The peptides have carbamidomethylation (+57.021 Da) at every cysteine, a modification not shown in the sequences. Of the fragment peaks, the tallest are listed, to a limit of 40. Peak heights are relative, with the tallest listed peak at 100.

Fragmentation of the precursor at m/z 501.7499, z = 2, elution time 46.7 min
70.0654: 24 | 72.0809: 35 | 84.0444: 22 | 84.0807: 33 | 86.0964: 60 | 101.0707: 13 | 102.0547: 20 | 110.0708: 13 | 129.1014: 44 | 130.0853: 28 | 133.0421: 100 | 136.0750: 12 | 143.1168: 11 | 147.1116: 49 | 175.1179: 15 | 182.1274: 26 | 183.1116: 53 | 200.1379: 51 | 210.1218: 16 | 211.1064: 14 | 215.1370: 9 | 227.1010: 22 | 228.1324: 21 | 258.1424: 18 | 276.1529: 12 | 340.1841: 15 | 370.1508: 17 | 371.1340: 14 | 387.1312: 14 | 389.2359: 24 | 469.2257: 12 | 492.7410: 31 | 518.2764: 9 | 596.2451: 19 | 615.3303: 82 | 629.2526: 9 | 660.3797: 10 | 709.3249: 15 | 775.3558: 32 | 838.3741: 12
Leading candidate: QVCPELEK 0.99
Modified residues: only the fixed ones
Chemical formula: C42H71N11O15S
Precursor error: +0.1 ppm
From protein: Medium-chain acyl-CoA ligase ACSF2, mitochondrial (Acsf2, Q8VCW8)
Observed mass: 1001.485 Da
Peaks accounted for: 133.0421: immonium C(cam); 615.3303: y5; 86.0964: immonium L/I; 200.1379: a2; 147.1116: y1; 129.1014: y1-H2O; 72.0809: immonium V; 84.0807: immonium K-NH3; 775.3558: y6; 492.7410: parent-H2O^2+; 130.0853: y1-NH3; 70.0654: immonium P; 389.2359: y3; 227.1010: internal-PE; 84.0444: immonium E-H2O; 228.1324: b2; 102.0547: immonium E; 596.2451: b5-H2O; 258.1424: y2-H2O; 370.1508: b3-H2O; 210.1218: b2-H2O; 709.3249: b6-H2O; 340.1841: internal-PEL; 371.1340: b3-NH3; 387.1312: internal-CPE; 211.1064: b2-NH3; 101.0707: a1; 276.1529: y2; 469.2257: internal-PELE; 838.3741: b7-H2O; 518.2764: y4

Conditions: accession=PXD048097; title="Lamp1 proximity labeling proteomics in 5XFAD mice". Species: Mus musculus. Sample conditions: treatment: proximity labeling with Lamp1 bait. Digestion protease: trypsin. Acquisition: HCD on Q Exactive.